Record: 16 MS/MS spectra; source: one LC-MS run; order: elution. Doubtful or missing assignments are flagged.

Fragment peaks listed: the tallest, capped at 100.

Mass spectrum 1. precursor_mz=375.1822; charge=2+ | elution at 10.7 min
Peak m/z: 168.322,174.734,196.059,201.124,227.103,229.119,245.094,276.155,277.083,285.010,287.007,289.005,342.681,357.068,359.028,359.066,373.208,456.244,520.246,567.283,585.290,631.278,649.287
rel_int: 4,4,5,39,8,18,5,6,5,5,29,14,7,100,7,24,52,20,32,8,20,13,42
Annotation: none made
Assignment: unidentified

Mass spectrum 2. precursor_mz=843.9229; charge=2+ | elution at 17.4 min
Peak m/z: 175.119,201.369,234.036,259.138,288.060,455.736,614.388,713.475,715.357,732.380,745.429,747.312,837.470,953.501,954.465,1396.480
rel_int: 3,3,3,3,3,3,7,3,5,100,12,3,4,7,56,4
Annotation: none made
Assignment: unassigned

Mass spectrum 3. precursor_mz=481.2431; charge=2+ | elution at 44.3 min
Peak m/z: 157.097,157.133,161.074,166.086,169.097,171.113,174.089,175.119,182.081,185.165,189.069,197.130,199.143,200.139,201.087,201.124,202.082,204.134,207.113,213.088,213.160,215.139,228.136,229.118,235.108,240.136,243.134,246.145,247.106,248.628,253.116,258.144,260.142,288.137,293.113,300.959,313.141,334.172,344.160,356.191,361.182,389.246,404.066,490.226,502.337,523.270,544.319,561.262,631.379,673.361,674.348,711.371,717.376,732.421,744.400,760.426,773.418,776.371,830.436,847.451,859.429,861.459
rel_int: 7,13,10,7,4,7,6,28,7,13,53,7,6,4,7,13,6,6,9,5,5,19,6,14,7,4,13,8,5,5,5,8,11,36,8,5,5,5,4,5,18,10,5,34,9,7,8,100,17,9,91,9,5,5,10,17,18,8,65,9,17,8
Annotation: none made
Assignment: none found

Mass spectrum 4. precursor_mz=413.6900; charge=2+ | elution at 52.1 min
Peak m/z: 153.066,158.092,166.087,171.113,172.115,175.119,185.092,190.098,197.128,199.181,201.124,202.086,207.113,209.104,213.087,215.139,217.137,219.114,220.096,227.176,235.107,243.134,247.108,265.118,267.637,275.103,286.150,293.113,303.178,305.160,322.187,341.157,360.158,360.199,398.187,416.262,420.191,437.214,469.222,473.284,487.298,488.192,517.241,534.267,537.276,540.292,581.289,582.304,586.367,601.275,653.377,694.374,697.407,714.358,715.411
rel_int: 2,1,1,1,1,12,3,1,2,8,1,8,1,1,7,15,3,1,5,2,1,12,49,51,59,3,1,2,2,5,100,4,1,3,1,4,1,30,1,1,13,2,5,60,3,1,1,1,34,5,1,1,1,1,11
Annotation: none made
Assignment: none found

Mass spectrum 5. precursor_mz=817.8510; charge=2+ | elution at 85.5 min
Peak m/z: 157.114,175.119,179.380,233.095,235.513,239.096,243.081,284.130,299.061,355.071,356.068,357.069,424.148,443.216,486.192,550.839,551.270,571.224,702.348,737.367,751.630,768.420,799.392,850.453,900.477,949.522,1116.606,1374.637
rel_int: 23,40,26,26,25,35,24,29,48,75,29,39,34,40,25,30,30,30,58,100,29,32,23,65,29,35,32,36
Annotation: none made
Assignment: no confident match

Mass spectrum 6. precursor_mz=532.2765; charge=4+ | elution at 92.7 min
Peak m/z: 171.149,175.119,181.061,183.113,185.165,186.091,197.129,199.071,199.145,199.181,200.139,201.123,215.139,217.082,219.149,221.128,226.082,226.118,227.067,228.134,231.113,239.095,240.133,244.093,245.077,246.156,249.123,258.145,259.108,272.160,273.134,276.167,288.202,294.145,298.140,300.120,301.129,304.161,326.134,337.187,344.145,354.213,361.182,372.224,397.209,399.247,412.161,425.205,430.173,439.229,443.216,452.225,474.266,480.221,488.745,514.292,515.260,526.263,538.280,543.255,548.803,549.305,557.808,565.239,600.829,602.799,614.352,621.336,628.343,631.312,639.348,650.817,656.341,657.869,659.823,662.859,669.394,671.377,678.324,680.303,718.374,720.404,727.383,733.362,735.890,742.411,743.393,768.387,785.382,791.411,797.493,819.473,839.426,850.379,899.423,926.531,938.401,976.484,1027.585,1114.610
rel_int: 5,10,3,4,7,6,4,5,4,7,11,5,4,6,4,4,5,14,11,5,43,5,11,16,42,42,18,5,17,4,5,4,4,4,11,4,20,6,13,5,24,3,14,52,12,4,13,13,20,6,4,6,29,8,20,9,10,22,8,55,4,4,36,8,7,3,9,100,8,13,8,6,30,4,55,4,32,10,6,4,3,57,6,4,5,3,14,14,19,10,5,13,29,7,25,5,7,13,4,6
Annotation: none made
Assignment: unassigned
Seems to contain ions of: EDVVFLDAR, 2+, precursor 532.27. Ions: y1 175.119, b2 245.077, y2 246.156, b3 344.145, y3 361.182, b4 443.216, y4 474.266, y5 621.336, y6 720.404, y7 819.473

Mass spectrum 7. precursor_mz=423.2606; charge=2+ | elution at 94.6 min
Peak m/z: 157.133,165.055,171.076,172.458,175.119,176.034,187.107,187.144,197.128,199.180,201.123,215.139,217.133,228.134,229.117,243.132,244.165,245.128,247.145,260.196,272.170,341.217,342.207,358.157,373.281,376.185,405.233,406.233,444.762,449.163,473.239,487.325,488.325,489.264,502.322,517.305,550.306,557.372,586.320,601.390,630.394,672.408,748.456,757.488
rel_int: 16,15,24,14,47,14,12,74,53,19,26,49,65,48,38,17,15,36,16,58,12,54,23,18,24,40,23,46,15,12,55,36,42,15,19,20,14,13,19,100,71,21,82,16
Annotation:
217.133  a2
245.128  b2
260.196  y2
373.281  y3
376.185  int(FVE)
473.239  b4
502.322  y4
586.320  b5
601.390  y5
748.456  y6
Assignment: PFVEILK (probable)
Matched intensity: 35%

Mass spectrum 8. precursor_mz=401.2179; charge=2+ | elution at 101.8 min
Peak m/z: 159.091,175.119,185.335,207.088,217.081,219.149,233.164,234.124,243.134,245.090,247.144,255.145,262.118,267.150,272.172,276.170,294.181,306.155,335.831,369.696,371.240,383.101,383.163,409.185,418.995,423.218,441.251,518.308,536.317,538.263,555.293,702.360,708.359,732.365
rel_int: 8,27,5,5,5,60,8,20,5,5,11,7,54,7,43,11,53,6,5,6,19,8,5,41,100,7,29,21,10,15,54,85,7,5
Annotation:
219.149  a2
247.144  b2
262.118  int(FGG)
409.185  int(FFGG)
538.263  y5-NH3
555.293  y5
702.360  y6
Assignment: VFFFGGK (outside chance)

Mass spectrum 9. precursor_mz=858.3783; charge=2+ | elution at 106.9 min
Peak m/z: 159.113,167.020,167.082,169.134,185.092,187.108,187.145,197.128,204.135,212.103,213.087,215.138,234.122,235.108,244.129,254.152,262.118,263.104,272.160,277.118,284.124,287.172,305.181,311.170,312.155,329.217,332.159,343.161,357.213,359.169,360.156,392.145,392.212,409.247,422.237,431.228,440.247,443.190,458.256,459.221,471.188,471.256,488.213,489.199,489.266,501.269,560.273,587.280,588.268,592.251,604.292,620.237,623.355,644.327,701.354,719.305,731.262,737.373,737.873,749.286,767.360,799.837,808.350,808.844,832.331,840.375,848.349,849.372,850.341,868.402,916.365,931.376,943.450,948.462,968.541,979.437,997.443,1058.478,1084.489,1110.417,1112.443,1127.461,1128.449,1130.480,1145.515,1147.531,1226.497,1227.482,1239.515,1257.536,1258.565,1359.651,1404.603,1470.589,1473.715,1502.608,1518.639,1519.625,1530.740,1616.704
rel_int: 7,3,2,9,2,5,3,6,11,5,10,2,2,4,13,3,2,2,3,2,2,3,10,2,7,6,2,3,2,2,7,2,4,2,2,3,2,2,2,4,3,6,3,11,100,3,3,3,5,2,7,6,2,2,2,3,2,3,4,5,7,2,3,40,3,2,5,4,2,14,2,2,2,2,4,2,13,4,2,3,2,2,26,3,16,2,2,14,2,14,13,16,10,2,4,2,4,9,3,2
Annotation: none made
Assignment: not identified

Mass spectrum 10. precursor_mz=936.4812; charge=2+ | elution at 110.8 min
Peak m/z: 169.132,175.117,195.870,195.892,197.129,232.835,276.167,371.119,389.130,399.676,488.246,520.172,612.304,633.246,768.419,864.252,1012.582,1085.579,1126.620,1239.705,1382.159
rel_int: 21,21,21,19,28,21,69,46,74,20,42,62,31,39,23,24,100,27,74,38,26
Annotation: none made
Assignment: unassigned

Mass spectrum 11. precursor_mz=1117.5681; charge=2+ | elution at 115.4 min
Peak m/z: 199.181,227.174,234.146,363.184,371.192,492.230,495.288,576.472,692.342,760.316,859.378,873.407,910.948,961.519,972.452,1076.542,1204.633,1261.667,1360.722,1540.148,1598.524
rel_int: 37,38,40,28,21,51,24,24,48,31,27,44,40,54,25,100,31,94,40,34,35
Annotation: none made
Assignment: unknown

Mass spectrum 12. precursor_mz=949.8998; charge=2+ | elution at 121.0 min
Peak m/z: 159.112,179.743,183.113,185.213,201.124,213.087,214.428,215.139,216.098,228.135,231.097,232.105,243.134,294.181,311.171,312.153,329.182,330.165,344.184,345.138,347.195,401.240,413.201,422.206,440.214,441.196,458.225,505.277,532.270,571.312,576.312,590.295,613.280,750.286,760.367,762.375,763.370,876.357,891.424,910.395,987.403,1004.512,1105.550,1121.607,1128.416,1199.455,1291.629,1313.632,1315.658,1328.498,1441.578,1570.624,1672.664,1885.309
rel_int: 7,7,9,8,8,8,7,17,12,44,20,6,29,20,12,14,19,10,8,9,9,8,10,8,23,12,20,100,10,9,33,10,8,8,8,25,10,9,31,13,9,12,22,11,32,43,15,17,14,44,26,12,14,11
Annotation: none made
Assignment: no peptide assigned

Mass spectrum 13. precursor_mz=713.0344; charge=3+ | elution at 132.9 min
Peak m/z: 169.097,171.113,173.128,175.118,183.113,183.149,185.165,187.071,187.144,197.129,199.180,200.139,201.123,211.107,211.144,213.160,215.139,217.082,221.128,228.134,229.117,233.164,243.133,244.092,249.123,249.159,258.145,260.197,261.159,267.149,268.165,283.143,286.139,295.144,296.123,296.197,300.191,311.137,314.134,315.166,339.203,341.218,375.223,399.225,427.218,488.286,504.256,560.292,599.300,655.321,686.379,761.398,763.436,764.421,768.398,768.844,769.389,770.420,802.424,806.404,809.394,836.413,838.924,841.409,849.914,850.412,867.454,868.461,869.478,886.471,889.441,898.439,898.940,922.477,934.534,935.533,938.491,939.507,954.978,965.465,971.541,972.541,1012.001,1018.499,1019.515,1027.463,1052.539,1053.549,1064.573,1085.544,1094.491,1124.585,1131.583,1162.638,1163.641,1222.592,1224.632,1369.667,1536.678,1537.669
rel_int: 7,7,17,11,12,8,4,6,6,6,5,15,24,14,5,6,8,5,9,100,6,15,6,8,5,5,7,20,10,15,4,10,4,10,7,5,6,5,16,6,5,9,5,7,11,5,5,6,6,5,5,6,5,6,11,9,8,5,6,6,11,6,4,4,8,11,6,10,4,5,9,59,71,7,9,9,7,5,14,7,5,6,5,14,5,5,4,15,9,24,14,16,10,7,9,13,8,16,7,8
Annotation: none made
Assignment: not identified

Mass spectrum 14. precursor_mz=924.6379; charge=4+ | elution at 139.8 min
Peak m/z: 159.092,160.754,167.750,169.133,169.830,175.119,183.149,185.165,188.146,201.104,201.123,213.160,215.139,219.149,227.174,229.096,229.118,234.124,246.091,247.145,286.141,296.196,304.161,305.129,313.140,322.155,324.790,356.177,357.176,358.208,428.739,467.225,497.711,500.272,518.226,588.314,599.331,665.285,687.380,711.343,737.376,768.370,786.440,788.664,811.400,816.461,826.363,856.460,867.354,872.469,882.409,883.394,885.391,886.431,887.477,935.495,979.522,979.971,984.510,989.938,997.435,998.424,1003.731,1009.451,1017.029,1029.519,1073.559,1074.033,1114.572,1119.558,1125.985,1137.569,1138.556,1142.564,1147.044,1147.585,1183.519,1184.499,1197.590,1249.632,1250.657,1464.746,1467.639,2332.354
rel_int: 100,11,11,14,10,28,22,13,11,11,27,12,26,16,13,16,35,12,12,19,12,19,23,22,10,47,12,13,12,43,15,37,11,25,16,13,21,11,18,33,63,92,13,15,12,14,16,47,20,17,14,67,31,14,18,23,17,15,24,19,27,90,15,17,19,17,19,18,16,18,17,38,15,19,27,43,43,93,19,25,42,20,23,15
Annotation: none made
Assignment: no confident match

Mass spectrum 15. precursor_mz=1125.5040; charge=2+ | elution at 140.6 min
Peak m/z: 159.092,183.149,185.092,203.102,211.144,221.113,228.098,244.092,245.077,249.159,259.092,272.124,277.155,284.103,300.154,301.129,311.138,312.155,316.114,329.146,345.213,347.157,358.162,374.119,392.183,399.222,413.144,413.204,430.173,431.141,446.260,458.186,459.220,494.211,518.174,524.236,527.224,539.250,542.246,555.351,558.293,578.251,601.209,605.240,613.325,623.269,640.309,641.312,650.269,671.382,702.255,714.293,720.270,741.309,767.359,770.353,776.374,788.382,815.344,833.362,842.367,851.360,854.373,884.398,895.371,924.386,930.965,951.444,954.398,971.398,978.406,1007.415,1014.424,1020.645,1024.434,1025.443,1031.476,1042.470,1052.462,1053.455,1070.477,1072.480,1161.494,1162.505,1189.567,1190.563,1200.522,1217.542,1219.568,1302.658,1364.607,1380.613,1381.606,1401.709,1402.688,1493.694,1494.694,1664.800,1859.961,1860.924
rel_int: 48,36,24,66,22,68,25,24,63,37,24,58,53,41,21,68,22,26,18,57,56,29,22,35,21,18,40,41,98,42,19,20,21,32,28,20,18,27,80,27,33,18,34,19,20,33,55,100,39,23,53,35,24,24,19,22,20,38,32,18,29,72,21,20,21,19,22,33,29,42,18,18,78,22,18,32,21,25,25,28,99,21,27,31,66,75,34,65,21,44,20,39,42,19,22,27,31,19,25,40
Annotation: none made
Assignment: unassigned
Seems to contain ions of: LYLPVDFVIGQEVSENTPTK, 2+, precursor 1125.09. Ions: b2 277.155, y3 345.213, y4 446.260, y7 776.374, y11 1189.567, y12 1302.658

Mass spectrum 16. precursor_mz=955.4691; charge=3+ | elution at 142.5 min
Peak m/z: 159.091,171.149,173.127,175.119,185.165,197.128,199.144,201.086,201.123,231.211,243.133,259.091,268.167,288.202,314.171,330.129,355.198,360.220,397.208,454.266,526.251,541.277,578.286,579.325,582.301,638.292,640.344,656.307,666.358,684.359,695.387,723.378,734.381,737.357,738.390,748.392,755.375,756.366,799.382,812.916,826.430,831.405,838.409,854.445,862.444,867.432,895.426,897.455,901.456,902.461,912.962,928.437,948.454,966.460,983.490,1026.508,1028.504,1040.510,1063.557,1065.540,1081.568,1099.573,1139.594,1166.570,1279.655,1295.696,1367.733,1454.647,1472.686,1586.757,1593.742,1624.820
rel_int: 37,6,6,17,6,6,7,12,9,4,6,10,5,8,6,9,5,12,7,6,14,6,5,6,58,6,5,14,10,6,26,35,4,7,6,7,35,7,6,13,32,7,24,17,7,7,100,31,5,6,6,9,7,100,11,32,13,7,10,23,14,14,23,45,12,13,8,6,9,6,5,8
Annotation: none made
Assignment: unassigned

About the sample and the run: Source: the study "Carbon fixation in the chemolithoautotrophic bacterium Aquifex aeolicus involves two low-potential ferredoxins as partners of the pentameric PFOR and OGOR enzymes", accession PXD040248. organism=Aquifex aeolicus. Sample conditions: strain: VF5; material: cells; medium: SME mineral medium with thiosulfate under H2/CO2; time: late exponential phase; extract: total protein extract (5% SDS), S-Trap digestion. Proteins were proteolysed with trypsin. Spectra were acquired by HCD fragmentation; the instrument was Q Exactive.